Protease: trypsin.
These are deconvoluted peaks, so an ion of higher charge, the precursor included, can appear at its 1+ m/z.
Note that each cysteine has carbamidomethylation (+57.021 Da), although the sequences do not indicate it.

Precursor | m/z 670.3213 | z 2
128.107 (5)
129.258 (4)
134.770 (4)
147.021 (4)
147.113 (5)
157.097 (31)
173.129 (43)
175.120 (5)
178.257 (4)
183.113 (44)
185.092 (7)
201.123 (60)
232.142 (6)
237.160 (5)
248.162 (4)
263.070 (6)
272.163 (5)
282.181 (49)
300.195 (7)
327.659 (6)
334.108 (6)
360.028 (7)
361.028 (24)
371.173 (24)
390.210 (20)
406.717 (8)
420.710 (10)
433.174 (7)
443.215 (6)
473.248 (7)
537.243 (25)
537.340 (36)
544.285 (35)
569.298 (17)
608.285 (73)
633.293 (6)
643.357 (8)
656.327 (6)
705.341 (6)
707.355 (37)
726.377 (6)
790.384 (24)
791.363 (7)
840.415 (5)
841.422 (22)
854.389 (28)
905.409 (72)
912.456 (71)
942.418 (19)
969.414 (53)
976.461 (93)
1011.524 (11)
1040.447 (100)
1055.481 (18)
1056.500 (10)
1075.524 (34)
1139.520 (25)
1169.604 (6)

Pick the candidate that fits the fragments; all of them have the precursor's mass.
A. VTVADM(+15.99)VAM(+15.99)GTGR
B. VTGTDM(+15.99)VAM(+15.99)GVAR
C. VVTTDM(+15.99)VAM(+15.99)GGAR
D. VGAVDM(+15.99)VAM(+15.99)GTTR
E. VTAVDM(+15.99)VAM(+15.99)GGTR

A. The b and y ions that match come to 13 for A, 4 for B, 3 for C, 2 for D and 11 for E.

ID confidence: 0.99
Ion assignments: y1 +R (175.12) | y2 +G (232.14) | y4 +GT (390.21) | y5 +M(+15.99) (537.24) | y6 +A (608.29) | y7 +V (707.36) | y8 +M(+15.99) (854.39) | y9 +D (969.41) | y10 +A (1040.45) | y11 +V (1139.52) | b2 +VT (201.12) | b3 +V (300.20) | b6 +ADM(+15.99) (633.29) | y5-CH4SO (473.25) | y6-CH4SO (544.29) | y7-CH4SO (643.36) | y8-CH4SO (790.38) | y11-CH4SO (1075.52) | b2-H2O (183.11) | b3-H2O (282.18) | b6-CH4SO (569.30) | a2 (173.13) | internal DM(+15.99) (263.07) | internal TVA (272.16) | internal ADM(+15.99) (334.11) | internal VADM(+15.99) (433.17)